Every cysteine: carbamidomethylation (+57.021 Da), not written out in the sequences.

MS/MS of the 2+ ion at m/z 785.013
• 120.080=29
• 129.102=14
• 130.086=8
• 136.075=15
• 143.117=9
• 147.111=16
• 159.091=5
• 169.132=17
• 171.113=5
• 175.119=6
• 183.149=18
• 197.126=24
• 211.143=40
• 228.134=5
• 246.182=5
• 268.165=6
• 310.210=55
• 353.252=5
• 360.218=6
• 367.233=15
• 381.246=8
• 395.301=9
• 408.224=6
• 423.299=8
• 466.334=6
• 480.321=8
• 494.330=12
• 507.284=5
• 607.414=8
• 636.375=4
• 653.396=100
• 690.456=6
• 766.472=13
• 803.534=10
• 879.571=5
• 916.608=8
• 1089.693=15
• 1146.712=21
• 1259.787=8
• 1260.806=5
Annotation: 129.10: y1-H2O | 130.09: y1-NH3 | 143.12: int IG-CO | 147.11: y1 | 169.13: int PV-CO | 171.11: int IG | 183.15: a2 | 197.13: int PV | 211.14: b2 | 246.18: y2 | 268.17: int IGP | 310.21: b3 | 360.22: y3 | 367.23: int PVIG | 381.25: int IGPL | 395.30: a4 | 408.22: int PPVN | 423.30: b4 | 480.32: b5 | 636.38: y6-NH3 | 653.40: y6 | 690.46: b7 | 766.47: y7 | 803.53: b8 | 879.57: y8 | 916.61: b9 | 1089.69: y10 | 1146.71: y11 | 1259.79: y12
Proposed sequence: IPVIGPLLIPPVNVK
Confidence in the match: very high, 99%
Elemental formula: C77H133N17O17
Calculated mass: 1568.0065 Da
Intensity explained: 82%
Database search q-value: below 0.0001
Order not fixed by the main ion series: I1-P2, P6-L7, P10-V12

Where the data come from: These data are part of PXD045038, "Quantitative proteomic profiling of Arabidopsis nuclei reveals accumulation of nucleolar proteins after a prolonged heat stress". The material is from Arabidopsis thaliana. Conditions of this sample: strain: Col-0; material: seedling nuclei; time: 15-day-old seedlings; medium: MS medium with 1% sucrose; extract: nuclear protein extract. The peptides come from proteins digested with trypsin. Instrument | Q Exactive Plus.